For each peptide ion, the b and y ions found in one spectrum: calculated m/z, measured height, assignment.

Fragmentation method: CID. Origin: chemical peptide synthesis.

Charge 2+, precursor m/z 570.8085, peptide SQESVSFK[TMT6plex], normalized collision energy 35
216.098 7 b2
345.140 9 b3
376.276 45 y1
398.742 2 y5 2+
432.173 6 b4
463.263 4 y6 2+
523.344 30 y2
527.293 5 y7 2+
531.241 27 b5
610.376 100 y3
618.273 9 b6
709.445 11 y4
765.341 6 b7
796.477 17 y5
925.519 14 y6

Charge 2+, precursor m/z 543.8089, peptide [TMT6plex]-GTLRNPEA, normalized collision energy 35
287.192 3 b1
316.150 11 y3
329.216 38 b4 2+
350.193 1 y6 2+
386.237 70 b5 2+
388.239 7 b2
400.717 1 y7 2+
430.193 9 y4
434.764 3 b6 2+
499.285 100 b7 2+
501.323 15 b3
586.294 2 y5
657.424 10 b4
699.378 6 y6
771.467 4 b5
800.426 3 y7

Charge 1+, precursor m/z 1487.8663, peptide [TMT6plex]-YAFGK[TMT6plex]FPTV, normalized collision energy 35
464.271 2 b2
611.339 3 b3
668.361 2 b4
820.513 2 y5
877.534 7 y6
1024.603 11 y7
1025.618 71 b5
1095.640 12 y8
1172.687 100 b6
1269.740 2 b7
1370.787 11 b8

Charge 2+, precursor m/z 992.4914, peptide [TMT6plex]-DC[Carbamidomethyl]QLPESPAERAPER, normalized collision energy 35
345.197 3 b1
401.214 2 y3
472.251 6 y4
505.228 2 b2
506.762 3 y9 2+
619.810 1 y11 2+
628.353 5 y5
633.286 10 b3
676.352 1 y12 2+
740.381 2 y13 2+
746.370 15 b4
756.869 2 b11 2+
757.395 3 y6
792.388 2 b12 2+
820.396 100 y14 2+
843.423 1 b5
905.436 10 b14 2+
925.485 3 y8
972.466 16 b6
1012.517 12 y9
1059.498 3 b7
1227.588 2 b9
1238.612 5 y11
1351.696 2 y12
1356.630 5 b10
1512.731 3 b11
1583.769 2 b12
1639.786 1 y14
1809.864 6 b14

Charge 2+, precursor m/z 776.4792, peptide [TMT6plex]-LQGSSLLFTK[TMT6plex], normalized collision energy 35
343.254 50 b1
376.276 51 y1
471.313 49 b2
477.323 69 y2
528.334 19 b3
605.356 3 y9 2+
615.366 30 b4
624.392 100 y3
702.398 53 b5
737.476 70 y4
815.482 67 b6
850.560 33 y5
928.567 93 b7
937.592 38 y6
1024.624 26 y7
1075.635 55 b8
1081.646 86 y8
1176.683 27 b9
1209.704 70 y9

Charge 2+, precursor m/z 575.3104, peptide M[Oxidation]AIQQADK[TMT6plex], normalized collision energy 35
219.080 31 b2
332.164 77 b3
345.703 5 y4 2+
376.276 55 y1
409.732 10 y5 2+
460.222 19 b4
466.274 20 y6 2+
491.303 75 y2
501.793 15 y7 2+
562.340 88 y3
588.281 11 b5
659.318 28 b6
690.398 47 y4
774.345 24 b7
818.457 100 y5
931.541 16 y6
1002.578 10 y7

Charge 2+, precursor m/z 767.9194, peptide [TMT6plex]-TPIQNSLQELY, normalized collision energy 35
295.165 10 y2
331.218 40 b1
541.355 50 b3
552.266 20 y4
669.413 40 b4
783.456 20 b5
870.488 10 b6
983.572 100 b7
994.484 20 y8
1111.631 40 b8
1204.621 30 y10
1240.673 50 b9

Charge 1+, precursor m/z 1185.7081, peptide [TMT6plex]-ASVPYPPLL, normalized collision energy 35
388.239 13 b2
439.292 41 y4
487.308 47 b3
584.361 7 b4
699.408 26 y6
747.424 100 b5
798.476 4 y7
844.477 5 b6
941.529 1 b7
1054.613 26 b8

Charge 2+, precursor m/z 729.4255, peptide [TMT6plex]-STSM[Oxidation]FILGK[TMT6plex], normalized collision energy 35
317.202 19 b1
376.276 33 y1
418.250 13 b2
433.297 94 y2
477.288 8 y6 2+
505.282 19 b3
520.804 2 y7 2+
546.381 100 y3
652.317 25 b4
659.465 39 y4
799.386 22 b5
806.534 33 y5
912.470 59 b6
953.569 13 y6
1025.554 58 b7
1040.601 11 y7
1082.575 19 b8
1141.649 21 y8

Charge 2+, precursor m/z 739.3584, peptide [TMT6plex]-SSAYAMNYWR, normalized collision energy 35
317.202 26 b1
361.198 13 y2
404.234 24 b2
475.271 37 b3
524.262 13 y3
638.335 78 b4
709.372 100 b5
769.345 22 y5
840.412 85 b6
954.455 76 b7
1003.445 48 y7
1074.483 39 y8
1117.519 100 b8
1161.515 63 y9
1303.598 41 b9

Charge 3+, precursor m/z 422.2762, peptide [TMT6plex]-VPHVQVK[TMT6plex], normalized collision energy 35
282.179 84 b3 2+
302.205 6 y3 2+
329.239 22 b1
331.713 45 b4 2+
351.739 25 y4 2+
376.276 60 y1
395.742 58 b5 2+
426.291 14 b2
445.276 17 b6 2+
468.795 7 y6 2+
475.344 96 y2
563.350 100 b3
603.403 77 y3
662.419 15 b4
702.471 9 y4

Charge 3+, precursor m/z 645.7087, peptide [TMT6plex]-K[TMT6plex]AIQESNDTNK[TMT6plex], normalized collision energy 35
245.663 1 y2 2+
294.218 6 b1 2+
296.187 2 y3 2+
329.736 21 b2 2+
376.276 23 y1
386.278 25 b3 2+
410.722 2 y5 2+
450.308 41 b4 2+
454.238 3 y6 2+
490.319 26 y2
514.829 74 b5 2+
518.759 3 y7 2+
558.345 23 b6 2+
582.788 7 y8 2+
587.428 16 b1
591.366 80 y3
615.366 52 b7 2+
658.465 3 b2
672.880 100 b8 2+
674.849 2 y10 2+
706.393 20 y4
723.404 15 b9 2+
771.549 12 b3
780.425 9 b10 2+
820.436 20 y5
899.608 5 b4
907.468 24 y6
1028.651 3 b5
1036.511 12 y7
1115.682 5 b6
1164.569 5 y8
1229.725 1 b7
1344.752 3 b8
1348.691 1 y10

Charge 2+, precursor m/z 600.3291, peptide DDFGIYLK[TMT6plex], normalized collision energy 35
376.276 44 y1
378.130 2 b3
435.151 12 b4
485.302 11 y6 2+
489.360 37 y2
548.235 62 b5
652.423 100 y3
711.298 24 b6
765.507 4 y4
822.529 9 y5
824.383 24 b7

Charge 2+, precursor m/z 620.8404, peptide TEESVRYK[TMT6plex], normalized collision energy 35
231.098 3 b2
360.140 4 b3
376.276 28 y1
397.758 5 y4 2+
441.274 62 y5 2+
447.172 5 b4
505.795 100 y6 2+
539.339 37 y2
546.241 6 b5
570.317 14 y7 2+
695.440 3 y3
702.342 13 b6
865.405 9 b7
881.541 3 y5
1010.583 5 y6